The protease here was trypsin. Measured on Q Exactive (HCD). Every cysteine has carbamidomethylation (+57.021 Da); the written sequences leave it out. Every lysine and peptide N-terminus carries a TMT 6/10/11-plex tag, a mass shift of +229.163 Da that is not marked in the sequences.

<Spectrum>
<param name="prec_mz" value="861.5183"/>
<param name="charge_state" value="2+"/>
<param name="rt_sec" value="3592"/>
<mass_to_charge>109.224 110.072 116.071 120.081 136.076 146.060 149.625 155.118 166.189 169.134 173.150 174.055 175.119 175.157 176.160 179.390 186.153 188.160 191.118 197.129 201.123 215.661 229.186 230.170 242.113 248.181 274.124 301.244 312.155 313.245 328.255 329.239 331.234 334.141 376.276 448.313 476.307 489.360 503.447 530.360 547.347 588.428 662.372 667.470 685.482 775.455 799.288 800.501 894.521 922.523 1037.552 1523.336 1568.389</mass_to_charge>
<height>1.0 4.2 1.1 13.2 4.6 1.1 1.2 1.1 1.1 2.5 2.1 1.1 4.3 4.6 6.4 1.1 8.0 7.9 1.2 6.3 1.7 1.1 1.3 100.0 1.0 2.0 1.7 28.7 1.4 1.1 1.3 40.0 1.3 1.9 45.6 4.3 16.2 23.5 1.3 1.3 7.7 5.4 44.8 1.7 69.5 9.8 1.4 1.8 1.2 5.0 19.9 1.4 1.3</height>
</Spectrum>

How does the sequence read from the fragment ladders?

For precursor m/z 861.5183 and charge 2+: neutral mass 1721.022 Da.

Reading the y ions from the C-terminus, with water plus a proton (19.018) as the start:
y1 376.276: +357.258 = K(+229.16)
y2 489.360: +113.084 = L/I
y3 588.428: +99.068 = V
y4 685.482: +97.054 = P
y5 800.501: +115.019 = D
From: last y ion; to: whole peptide (MH+); difference: 921.53 = residues not identified by this step

Reading the b ions from the N-terminus, with a proton (1.007) as the start:
b1 329.239: +328.232 = V with the terminal +229.16
b2 476.307: +147.068 = F
b3 547.347: +71.040 = A
b4 662.372: +115.025 = D
b5 775.455: +113.083 = L/I
b6 922.523: +147.068 = F
b7 1037.552: +115.029 = D

The peptide that matches is VFADLFDPVIK, with a calculated mass of 1721.017 Da. These steps cannot tell L from I.

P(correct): 99%
Peak identities: imm F 120.081, internal-PV-CO 169.134, internal-PV 197.129, tag ion 230.170, a1 301.244, internal-DPV 312.155, b1 329.239, internal-FAD 334.141, y1 376.276, a2 448.313, b2 476.307, y2 489.360, b3 547.347, y3 588.428, b4 662.372, y4-H2O 667.470, y4 685.482, b5 775.455, y5 800.501, b6 922.523, b7 1037.552